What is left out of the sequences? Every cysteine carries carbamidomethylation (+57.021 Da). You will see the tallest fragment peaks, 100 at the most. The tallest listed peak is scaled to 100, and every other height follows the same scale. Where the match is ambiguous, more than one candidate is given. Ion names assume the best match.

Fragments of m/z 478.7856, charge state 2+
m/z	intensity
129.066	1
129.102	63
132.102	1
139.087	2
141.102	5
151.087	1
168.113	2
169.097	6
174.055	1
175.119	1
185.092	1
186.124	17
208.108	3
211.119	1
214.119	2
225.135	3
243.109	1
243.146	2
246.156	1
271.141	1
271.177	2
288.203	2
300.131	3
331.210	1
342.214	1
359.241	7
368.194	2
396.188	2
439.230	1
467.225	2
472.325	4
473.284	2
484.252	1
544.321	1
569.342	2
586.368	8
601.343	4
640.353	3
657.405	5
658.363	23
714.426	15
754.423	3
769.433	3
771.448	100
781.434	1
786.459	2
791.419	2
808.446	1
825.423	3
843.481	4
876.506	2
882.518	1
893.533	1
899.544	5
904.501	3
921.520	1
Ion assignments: 132.10 y1, 288.20 y2, 359.24 y3, 472.33 y4, 586.37 y5, 657.41 y6, 714.43 y7, 771.45 y8, 899.54 y9, 186.12 b2, 243.15 b3, 271.18 y2-NH3, 342.21 y3-NH3, 569.34 y5-NH3, 754.42 y8-NH3, 882.52 y9-NH3, 168.11 b2-H2O, 169.10 b2-NH3, 225.14 b3-H2O, 808.45 b9-NH3, 129.07 GA internal, 243.11 GAN internal, 300.13 GGAN internal
Match: GKGGANIARL
Confidence: confident
Modified residues: none
Calculated monoisotopic mass: 955.5563 Da
Precursor error: +0.3 ppm
Protein match: V-type proton ATPase subunit D (vha-14, P34462)
Observed mass: 955.557 Da
Residues the ladder does not order: none

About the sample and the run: The material is from Caenorhabditis elegans. Peptides were generated by digestion with chymotrypsin.